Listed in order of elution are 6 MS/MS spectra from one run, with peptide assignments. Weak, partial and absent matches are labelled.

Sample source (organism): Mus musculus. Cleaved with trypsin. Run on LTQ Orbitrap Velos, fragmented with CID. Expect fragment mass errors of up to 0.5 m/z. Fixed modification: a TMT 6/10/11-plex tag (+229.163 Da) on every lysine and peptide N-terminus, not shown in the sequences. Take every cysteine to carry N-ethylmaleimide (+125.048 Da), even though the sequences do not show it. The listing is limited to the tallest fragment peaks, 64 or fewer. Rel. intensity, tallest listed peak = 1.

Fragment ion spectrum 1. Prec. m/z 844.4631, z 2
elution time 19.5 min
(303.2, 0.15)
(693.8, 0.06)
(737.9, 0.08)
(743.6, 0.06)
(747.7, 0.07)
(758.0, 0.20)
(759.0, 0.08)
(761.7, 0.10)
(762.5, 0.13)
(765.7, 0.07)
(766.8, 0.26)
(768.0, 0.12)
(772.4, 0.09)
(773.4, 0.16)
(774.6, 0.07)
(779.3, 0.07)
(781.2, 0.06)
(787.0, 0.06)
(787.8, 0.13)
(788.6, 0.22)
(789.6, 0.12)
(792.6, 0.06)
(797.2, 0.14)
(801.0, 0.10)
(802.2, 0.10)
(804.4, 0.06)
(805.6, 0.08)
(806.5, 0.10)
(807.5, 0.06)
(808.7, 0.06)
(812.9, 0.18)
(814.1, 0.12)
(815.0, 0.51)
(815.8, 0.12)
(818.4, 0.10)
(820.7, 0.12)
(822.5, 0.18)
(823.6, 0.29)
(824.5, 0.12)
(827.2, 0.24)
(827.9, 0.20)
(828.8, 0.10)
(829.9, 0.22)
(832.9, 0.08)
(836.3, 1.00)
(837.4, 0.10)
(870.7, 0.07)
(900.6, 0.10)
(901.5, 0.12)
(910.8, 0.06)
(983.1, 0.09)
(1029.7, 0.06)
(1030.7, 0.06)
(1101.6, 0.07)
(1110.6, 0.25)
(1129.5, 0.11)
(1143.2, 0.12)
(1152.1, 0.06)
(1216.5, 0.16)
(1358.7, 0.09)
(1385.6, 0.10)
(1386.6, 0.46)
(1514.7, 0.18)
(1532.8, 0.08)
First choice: SRWEVLQQEQR [50%]
Annotation:
y2: 303.2
y7: 900.6
y8: 1029.7
b4: 788.6
b9: 1385.6
b7-H2O: 1110.6
precursor-NH3++: 836.3
b4 iso1: 789.6

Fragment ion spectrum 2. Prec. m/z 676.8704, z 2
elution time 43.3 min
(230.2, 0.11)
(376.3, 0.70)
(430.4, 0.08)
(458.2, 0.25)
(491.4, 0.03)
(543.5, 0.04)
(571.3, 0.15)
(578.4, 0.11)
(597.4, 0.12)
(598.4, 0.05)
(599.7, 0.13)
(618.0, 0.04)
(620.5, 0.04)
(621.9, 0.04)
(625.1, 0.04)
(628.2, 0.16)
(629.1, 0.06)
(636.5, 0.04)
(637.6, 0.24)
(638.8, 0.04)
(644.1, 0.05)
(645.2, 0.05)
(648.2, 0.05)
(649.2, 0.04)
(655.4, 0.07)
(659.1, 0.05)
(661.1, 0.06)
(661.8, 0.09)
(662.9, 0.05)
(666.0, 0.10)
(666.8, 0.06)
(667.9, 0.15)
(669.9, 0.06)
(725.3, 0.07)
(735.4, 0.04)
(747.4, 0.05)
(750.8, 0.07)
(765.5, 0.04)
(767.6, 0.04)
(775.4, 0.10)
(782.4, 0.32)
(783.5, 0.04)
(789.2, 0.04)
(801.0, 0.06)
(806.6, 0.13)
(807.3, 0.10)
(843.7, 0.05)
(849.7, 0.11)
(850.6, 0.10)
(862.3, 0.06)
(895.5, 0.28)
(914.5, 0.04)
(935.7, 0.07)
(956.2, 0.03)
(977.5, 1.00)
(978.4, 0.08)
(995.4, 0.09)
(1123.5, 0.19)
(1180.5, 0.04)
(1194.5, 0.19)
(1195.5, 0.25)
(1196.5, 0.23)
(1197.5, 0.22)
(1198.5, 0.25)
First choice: CLGFSDK [99%]
Precursor mass error: +3.8 ppm
Stretches of unproven order: none
Annotation:
y1: 376.3
y2: 491.4
y3: 578.4
y4: 725.3
y5: 782.4
y6: 895.5
b1: 458.2
b2: 571.3
b3: 628.2
b4: 775.4
b5: 862.3
b6: 977.5
y5-NH3: 765.5
a1: 430.4
a4: 747.4
precursor-H2O++: 667.9
b3 iso1: 629.1
y5 iso1: 783.5
b6 iso1: 978.4

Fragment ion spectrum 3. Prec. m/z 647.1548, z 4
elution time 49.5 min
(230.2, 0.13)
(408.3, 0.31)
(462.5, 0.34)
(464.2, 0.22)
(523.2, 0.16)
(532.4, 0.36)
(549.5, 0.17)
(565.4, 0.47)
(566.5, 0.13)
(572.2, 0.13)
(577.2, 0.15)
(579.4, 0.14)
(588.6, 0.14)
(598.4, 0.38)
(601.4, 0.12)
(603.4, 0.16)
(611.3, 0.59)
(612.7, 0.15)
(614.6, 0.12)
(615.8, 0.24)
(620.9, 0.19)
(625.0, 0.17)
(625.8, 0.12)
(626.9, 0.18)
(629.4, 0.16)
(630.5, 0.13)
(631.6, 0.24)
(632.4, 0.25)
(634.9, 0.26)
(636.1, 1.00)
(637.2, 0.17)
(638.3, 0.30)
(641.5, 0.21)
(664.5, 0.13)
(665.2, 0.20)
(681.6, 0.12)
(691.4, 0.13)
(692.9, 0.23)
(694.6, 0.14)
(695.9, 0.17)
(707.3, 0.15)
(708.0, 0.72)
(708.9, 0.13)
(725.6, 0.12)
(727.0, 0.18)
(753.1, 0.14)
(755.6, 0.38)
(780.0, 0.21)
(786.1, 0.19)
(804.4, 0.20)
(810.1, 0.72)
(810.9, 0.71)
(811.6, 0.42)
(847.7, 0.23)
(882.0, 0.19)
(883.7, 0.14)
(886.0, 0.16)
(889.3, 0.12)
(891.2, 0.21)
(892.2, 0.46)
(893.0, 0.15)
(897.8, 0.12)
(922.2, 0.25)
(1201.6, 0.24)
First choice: KVEVIKPLVVEAETTSR [95%]
Precursor mass error: +5.0 ppm
Stretches of unproven order: K1-E3, V4-I5, P7-L8, E11-A12, T14-R17
Annotation:
y4: 464.2
y8: 892.2
y11: 1201.6
y11++: 601.4
y12++: 780.0
y14++: 886.0
b3++: 408.3
b6++: 692.9
b8+++: 532.4
b9++: 847.7
b9+++: 565.4
b10+++: 598.4
b12+++: 665.2
b13+++: 708.0
y8 iso1: 893.0

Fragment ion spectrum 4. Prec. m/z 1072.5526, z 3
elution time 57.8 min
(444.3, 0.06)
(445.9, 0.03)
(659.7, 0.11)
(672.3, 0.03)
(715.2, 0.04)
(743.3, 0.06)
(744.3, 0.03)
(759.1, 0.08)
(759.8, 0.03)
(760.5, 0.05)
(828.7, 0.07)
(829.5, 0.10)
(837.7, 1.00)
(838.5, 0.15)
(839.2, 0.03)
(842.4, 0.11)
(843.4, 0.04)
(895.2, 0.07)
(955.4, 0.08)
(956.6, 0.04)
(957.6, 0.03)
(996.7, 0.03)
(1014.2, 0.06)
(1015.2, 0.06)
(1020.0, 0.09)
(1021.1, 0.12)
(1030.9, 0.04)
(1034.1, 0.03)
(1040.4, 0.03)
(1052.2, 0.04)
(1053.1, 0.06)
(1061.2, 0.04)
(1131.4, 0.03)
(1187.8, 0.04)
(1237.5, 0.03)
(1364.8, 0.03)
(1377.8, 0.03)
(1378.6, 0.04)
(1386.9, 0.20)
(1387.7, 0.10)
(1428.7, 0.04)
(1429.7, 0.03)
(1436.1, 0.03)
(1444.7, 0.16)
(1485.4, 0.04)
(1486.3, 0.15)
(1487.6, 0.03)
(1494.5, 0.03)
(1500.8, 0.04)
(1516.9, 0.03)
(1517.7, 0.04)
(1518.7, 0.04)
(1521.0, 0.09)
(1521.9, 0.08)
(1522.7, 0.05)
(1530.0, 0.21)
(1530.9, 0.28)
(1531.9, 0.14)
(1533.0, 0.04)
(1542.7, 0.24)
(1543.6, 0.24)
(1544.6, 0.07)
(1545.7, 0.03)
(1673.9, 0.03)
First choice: VDCAVLDCEDGVAENKKNEAR [99%]
Precursor mass error: +4.7 ppm
Stretches of unproven order: V1-D2, D7-E9, G11-E14, N15-A20
Annotation:
y7++: 659.7
y11: 1673.9
y11++: 837.7
y12++: 895.2
y16++: 1187.8
y19++: 1386.9
b2: 444.3
b3: 672.3
b4: 743.3
b5: 842.4
b6: 955.4
b10: 1542.7
b20++: 1521.0
y5-NH3: 829.5
y9-NH3: 1500.8
b4 iso1: 744.3
b5 iso1: 843.4
b6 iso1: 956.6
b10 iso1: 1543.6

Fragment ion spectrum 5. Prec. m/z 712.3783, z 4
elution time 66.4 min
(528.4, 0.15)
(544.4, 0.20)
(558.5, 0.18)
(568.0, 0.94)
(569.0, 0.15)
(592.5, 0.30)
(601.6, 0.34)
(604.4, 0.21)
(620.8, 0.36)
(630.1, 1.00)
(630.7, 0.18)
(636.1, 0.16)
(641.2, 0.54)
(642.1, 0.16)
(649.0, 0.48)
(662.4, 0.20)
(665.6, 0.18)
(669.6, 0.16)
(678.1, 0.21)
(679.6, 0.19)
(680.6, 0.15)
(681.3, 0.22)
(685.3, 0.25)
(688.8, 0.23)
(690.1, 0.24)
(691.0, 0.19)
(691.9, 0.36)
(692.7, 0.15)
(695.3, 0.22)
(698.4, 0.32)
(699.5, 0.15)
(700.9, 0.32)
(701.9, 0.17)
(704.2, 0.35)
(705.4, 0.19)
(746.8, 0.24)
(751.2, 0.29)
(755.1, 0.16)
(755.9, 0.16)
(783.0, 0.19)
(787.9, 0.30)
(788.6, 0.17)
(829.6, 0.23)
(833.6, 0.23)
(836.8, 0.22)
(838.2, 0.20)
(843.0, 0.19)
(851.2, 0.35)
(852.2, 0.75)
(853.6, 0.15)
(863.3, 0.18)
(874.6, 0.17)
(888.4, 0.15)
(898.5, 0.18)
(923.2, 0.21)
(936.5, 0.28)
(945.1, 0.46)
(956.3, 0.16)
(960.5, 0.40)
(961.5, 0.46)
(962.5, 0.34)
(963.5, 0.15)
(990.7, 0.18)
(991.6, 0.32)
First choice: DNEFTSKPWHWPINYQGLR [90%]
Precursor mass error: +4.7 ppm
Stretches of unproven order: D1-K7, P8-H10, P12-R19
Annotation:
y8: 960.5
b7++: 641.2
b10++: 851.2
b10+++: 568.0

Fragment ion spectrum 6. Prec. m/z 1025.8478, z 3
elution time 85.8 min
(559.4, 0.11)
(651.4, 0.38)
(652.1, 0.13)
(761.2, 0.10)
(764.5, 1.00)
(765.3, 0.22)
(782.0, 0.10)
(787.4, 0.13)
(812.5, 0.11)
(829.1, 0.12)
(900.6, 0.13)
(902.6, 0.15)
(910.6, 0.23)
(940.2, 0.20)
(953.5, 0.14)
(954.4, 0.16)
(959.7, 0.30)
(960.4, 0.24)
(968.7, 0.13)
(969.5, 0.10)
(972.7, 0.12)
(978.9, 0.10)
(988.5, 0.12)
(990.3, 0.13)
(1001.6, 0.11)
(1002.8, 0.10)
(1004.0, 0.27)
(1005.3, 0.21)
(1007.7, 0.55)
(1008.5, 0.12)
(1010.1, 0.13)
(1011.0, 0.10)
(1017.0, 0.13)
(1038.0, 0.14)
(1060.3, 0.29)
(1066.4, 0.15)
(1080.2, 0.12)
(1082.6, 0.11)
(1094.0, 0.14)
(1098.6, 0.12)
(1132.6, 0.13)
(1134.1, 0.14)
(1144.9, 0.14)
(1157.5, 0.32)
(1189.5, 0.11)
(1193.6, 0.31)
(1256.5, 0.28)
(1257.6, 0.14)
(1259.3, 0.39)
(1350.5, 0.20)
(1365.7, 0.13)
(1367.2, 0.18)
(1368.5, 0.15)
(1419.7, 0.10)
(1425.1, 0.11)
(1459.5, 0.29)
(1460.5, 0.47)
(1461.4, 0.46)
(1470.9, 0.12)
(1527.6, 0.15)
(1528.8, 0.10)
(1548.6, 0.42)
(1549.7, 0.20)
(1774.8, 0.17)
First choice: LSECLQEVYEPEWPGRDEANK [99%]
Precursor mass error: +5.0 ppm
Stretches of unproven order: S2-E3, Q6-E7, P11-E12, W13-D17, E18-N20
Annotation:
y9++: 651.4
y11: 1527.6
y11++: 764.5
y12++: 829.1
y13++: 910.6
y14++: 960.4
y17++: 1144.9
y18++: 1259.3
y20++: 1367.2
b3: 559.4
b5: 900.6
b7: 1157.5
b8: 1256.5
b9: 1419.7
b10: 1548.6
b12: 1774.8
b17++: 1193.6
b20++: 1350.5
y8-NH3: 1098.6
b4 or y5-H2O: 787.4
b8 iso1: 1257.6
b10 iso1: 1549.7